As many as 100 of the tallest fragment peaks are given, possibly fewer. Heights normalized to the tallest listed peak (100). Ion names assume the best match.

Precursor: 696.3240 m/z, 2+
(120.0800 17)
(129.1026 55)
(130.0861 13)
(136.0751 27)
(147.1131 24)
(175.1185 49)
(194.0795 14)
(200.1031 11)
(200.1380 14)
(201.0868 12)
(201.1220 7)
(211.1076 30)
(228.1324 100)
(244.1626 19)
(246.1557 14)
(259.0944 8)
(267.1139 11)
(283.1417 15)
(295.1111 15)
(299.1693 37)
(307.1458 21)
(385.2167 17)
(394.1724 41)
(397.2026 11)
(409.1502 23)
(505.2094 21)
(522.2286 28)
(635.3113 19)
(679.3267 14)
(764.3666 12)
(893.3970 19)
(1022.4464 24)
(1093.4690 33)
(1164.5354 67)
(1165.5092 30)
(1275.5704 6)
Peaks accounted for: 147.1131 [y(1) +K], 307.1458 [y(2) +C(+57.02)], 394.1724 [y(3) +S], 522.2286 [y(4) +Q], 635.3113 [y(5) +L], 764.3666 [y(6) +E], 893.3970 [y(7) +E], 1022.4464 [y(8) +E], 1093.4690 [y(9) +A], 1164.5354 [y(10) +A], 228.1324 [b(2) +VQ], 299.1693 [b(3) +A], 129.1026 [y(1)-H2O], 130.0861 [y(1)-NH3], 505.2094 [y(4)-NH3], 1275.5704 [y(11)-NH3], 211.1076 [b(2)-NH3], 200.1380 [a(2)], 200.1031 [QA internal], 201.0868 [AE internal]
Best candidate: VQAAEEELQSC(+57.02)K (high)
Modifications: carbamidomethylation on C11
Formula: C56H94N16O23S
Mass error: -4.6 ppm
Share of listed intensity explained: 67%
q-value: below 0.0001
Organism: Rattus norvegicus
Neutral mass: 1390.633 Da

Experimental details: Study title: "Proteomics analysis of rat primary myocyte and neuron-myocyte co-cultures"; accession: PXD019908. Sample source (organism): Rattus norvegicus. Digest: trypsin. Instrument: Q Exactive.